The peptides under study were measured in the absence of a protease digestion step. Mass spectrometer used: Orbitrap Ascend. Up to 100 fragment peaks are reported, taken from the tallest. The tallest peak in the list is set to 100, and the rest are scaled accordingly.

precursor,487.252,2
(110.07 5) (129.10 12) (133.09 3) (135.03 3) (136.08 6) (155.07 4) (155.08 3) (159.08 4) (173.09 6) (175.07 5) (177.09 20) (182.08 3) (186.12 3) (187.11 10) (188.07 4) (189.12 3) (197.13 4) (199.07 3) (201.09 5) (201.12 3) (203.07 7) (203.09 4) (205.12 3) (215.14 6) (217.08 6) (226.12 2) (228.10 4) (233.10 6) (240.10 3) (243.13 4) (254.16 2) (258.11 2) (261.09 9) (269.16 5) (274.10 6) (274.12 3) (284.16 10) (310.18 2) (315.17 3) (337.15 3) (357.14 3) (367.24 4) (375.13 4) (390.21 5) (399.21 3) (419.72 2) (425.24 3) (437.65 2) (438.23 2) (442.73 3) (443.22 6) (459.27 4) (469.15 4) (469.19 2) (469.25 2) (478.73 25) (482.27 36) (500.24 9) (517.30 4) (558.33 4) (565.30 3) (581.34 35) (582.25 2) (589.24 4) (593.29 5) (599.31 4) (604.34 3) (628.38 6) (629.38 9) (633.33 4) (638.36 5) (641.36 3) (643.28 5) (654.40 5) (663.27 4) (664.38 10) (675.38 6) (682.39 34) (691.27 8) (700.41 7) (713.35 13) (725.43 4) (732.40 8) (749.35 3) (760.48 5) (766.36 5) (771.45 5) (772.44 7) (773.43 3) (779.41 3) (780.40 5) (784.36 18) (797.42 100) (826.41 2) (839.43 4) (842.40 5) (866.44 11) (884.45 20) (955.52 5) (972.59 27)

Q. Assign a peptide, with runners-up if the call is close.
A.
1. RPLDVTDSA [0.99]

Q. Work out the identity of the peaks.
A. 159.08 (y2-H2O), 175.07 (int(DS-CO)), 177.09 (y2), 199.07 (int(TD-H2O)), 201.12 (int(VT)), 203.07 (int(DS)), 217.08 (int(TD)), 254.16 (b2), 274.10 (y3-H2O), 367.24 (b3), 390.21 (b7-H2O^2), 399.21 (b7^2), 425.24 (int(PLDV)), 442.73 (b8^2), 482.27 (b4), 581.34 (b5), 589.24 (y6-H2O), 654.40 (a6), 664.38 (b6-H2O), 682.39 (b6), 779.41 (b7-H2O), 797.42 (b7), 866.44 (b8-H2O), 884.45 (b8)